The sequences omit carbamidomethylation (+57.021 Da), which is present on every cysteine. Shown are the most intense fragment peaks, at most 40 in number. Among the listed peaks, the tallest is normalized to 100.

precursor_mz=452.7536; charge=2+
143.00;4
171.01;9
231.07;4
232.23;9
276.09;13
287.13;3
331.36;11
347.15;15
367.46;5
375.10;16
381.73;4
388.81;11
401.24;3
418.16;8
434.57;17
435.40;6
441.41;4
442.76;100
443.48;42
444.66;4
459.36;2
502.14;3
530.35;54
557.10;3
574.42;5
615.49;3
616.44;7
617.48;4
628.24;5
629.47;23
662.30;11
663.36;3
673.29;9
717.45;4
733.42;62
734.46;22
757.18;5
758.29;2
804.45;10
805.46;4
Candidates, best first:
  AGFVAQVGR (99%)
Monoisotopic mass: 903.4926 Da | Precursor mass error: -0.0 ppm | Matched intensity: 38% | Backbone bonds with an ion: 6 of 8 | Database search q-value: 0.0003 | Neutral mass: 903.493 Da
Interpreted peaks:
143.00;4 <unknown>
171.01;9 <unknown>
231.07;4 <unknown>
232.23;9 <y2>
276.09;13 <b3>
287.13;3 <unknown>
331.36;11 <y3>
347.15;15 <unknown>
367.46;5 <unknown>
375.10;16 <b4>
381.73;4 <unknown>
388.81;11 <y7^2+>
401.24;3 <unknown>
418.16;8 <unknown>
434.57;17 <unknown>
435.40;6 <unknown>
441.41;4 <y4-H2O>
442.76;100 <unknown>
443.48;42 <precursor-H2O^2+>
444.66;4 <unknown>
459.36;2 <y4>
502.14;3 <unknown>
530.35;54 <y5>
557.10;3 <unknown>
574.42;5 <b6>
615.49;3 <unknown>
616.44;7 <unknown>
617.48;4 <unknown>
628.24;5 <unknown>
629.47;23 <y6>
662.30;11 <unknown>
663.36;3 <unknown>
673.29;9 <b7>
717.45;4 <unknown>
733.42;62 <unknown>
734.46;22 <unknown>
757.18;5 <unknown>
758.29;2 <unknown>
804.45;10 <unknown>
805.46;4 <unknown>

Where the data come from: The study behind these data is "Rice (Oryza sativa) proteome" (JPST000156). organism=Oryza sativa. The sample: material: undifferentiated cultured cells; extract: tryptic digest. Proteins were subjected to digestion with trypsin. For these measurements the instrument was LTQ Orbitrap. MS2 resolution: low (0.5 m/z tolerance).